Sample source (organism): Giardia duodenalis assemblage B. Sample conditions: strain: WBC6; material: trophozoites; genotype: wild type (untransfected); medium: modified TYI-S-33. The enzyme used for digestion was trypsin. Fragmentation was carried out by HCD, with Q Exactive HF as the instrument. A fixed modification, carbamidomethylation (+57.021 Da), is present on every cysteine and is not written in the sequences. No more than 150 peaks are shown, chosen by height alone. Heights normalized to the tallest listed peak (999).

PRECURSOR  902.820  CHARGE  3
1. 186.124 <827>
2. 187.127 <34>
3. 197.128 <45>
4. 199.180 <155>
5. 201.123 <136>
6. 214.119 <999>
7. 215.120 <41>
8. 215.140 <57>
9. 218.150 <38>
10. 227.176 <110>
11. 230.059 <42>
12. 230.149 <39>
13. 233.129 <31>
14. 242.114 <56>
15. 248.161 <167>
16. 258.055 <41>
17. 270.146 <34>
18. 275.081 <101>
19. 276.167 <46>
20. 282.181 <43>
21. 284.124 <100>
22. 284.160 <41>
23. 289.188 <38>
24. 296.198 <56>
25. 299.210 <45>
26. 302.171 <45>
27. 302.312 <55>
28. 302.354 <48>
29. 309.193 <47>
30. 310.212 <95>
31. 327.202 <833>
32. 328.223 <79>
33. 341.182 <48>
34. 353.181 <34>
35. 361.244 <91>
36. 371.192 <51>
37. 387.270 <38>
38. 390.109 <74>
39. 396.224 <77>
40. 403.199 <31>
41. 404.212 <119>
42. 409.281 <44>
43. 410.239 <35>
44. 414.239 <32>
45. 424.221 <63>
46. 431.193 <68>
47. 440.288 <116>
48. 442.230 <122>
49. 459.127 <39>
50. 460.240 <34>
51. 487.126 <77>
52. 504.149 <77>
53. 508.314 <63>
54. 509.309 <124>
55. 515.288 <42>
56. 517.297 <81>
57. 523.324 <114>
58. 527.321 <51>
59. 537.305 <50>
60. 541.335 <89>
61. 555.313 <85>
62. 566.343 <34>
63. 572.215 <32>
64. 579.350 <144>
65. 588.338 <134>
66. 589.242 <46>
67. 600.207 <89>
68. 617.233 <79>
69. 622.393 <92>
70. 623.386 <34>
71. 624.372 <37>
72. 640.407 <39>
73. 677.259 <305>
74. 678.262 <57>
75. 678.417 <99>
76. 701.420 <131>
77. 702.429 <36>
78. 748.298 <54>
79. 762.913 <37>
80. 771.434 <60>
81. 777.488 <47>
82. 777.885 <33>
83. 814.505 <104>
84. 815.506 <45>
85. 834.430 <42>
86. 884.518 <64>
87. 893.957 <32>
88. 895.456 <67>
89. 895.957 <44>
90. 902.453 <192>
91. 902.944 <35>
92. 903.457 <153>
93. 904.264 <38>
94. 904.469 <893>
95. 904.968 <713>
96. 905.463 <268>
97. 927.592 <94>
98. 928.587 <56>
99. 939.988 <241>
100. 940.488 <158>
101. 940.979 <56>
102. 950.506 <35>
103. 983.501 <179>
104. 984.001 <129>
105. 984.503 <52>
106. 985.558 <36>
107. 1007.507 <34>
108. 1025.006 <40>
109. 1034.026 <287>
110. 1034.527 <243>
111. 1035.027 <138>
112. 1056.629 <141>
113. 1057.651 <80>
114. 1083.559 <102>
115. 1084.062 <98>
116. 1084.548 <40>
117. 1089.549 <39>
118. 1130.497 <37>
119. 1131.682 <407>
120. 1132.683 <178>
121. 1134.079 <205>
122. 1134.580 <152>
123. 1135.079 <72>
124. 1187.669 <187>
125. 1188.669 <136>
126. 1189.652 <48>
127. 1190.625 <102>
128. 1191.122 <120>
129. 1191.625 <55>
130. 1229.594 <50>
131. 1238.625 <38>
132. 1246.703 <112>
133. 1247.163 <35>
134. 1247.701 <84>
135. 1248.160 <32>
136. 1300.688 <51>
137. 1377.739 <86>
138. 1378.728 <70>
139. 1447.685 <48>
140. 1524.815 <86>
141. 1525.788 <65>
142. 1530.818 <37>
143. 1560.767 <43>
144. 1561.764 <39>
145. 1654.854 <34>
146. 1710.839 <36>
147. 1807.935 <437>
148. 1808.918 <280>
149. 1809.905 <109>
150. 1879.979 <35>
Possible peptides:
1. NVIITVTSAPGEFMDPEKVVAFLTK - firm
Mods: none
Theoretical neutral mass: 2705.4350 Da
Backbone bonds with an ion: 18 of 24
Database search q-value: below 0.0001
Neutral mass: 2705.438 Da
Residues whose order the peaks leave open: N1-V2, P10-E12, P16-K18, T24-K25
Marked peaks: 186.12 is a2; 187.13 is a2 iso1; 197.13 is IT-H2O internal; 199.18 is II-CO internal; 201.12 is TV internal; 214.12 is b2; 215.12 is b2 iso1; 215.14 is IT internal; 227.18 is II internal; 230.15 is y2-H2O; 248.16 is y2; 284.12 is PGE internal; 284.16 is TVT-H2O internal; 299.21 is a3; 302.17 is TVT internal; 309.19 is b3-H2O; 310.21 is IIT-H2O internal; 327.20 is b3; 328.22 is IIT internal; 361.24 is y3; 431.19 is PGEF internal; 440.29 is b4; 508.31 is y4; 509.31 is y9-NH3++; 523.32 is b5-H2O; 541.34 is b5; 566.34 is y10++; 579.35 is y5; 622.39 is b6-H2O; 624.37 is PEKVVA internal; 640.41 is b6; 677.26 is PGEFMD internal; 678.26 is PGEFMD internal iso1; 678.42 is y6; 762.91 is y13++; 777.49 is y7; 895.46 is y16-H2O++; 895.96 is y16-H2O++ iso1; 904.47 is y16++; 904.97 is y16++ iso1; 905.46 is y16++ iso2; 939.99 is y17++; 940.49 is y17++ iso1; 983.50 is y18++; 984.00 is y18++ iso1; 984.50 is y18++ iso2; 1034.03 is y19++; 1034.53 is y19++ iso1; 1035.03 is y19++ iso2; 1083.56 is y20++; 1084.06 is y20++ iso1; 1131.68 is y10; 1132.68 is y10 iso1; 1134.08 is y21++; 1134.58 is y21++ iso1; 1135.08 is y21++ iso2; 1190.63 is y22++; 1191.12 is y22++ iso1; 1191.63 is y22++ iso2; 1246.70 is y11; 1247.16 is y23++; 1247.70 is y11 iso1; 1377.74 is y12; 1524.82 is y13; 1807.94 is y16